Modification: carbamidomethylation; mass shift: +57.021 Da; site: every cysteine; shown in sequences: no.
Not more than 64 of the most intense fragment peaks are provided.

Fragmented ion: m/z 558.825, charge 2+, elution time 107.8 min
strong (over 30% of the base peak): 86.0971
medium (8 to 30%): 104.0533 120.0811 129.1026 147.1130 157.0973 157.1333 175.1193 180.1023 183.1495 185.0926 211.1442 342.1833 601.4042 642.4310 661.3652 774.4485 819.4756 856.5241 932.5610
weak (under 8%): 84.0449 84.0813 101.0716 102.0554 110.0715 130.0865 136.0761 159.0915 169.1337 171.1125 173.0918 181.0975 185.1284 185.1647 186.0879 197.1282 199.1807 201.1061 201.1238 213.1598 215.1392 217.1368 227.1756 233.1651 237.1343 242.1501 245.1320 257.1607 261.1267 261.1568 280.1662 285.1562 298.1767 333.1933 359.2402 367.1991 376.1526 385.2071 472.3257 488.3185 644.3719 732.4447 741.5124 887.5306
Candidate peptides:
1) SPLSMLTLVR - 0.99
Modified residues: none | Molecular formula: C49H89N13O14S | Theoretical neutral mass: 1115.6373 Da | Matched intensity: 56% | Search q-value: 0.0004 | Protein: Protein MMS22-like (Mms22l, B1AUR6) | Species: Mus musculus | Measured neutral mass: 1115.635 Da
Peak annotations: 86.0971 is imm. L/I; 104.0533 is imm. M; 157.0973 is a2; 175.1193 is y1; 183.1495 is PL-CO internal; 185.0926 is b2; 185.1647 is LV-CO internal; 197.1282 is LT-H2O internal; 201.1238 is LS internal; 211.1442 is PL internal; 213.1598 is LV internal; 215.1392 is LT internal; 217.1368 is ML-CO internal; 245.1320 is ML internal; 257.1607 is y2-NH3; 280.1662 is b3-H2O; 298.1767 is b3; 367.1991 is b4-H2O; 385.2071 is b4; 488.3185 is y4; 601.4042 is y5; 732.4447 is y6; 819.4756 is y7; 932.5610 is y8

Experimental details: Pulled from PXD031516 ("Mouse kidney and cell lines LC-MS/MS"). This one is from Mus musculus. The protease used was trypsin. Peptides were fragmented with HCD.